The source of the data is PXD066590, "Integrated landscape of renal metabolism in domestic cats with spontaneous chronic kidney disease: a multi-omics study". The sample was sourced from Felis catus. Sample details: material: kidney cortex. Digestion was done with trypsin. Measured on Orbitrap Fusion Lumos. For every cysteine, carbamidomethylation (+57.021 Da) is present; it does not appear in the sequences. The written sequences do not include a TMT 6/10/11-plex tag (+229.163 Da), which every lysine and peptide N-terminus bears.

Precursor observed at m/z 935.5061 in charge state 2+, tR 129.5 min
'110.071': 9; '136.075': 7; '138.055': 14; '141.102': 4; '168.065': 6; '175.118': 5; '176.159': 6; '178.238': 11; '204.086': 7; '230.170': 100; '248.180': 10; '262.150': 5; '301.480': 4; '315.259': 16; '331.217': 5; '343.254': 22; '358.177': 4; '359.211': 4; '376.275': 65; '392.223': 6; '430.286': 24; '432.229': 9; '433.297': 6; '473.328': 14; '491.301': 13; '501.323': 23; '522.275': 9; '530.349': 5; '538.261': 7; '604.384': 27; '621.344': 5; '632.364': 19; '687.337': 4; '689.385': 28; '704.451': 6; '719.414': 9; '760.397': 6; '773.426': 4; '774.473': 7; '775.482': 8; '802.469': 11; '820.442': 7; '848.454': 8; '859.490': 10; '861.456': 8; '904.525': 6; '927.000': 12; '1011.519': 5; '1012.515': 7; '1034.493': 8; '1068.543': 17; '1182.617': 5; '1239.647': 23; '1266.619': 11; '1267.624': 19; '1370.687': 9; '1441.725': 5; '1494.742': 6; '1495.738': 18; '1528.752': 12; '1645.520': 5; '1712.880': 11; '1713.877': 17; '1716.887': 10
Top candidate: LSAMGLGYEDIDK - confident, 99%
Mods: only the fixed ones; Elemental formula: C77[13C]8H138N16[15N]2O26S; Theoretical neutral mass: 1868.9959 Da; Precursor mass error: +0.9 ppm; Cleavages seen: 12 of 12; Observed mass: 1868.998 Da
Marked peaks: 376.275 [y1], 491.301 [y2], 604.384 [y3], 719.414 [y4], 848.454 [y5], 1011.519 [y6], 1068.543 [y7], 343.254 [b1], 430.286 [b2], 501.323 [b3], 632.364 [b4], 689.385 [b5], 802.469 [b6], 859.490 [b7], 1266.619 [b10], 1494.742 [b12], 315.259 [a1], 473.328 [a3], 774.473 [a6], 136.075 [imm(Y)], 230.170 [tag ion]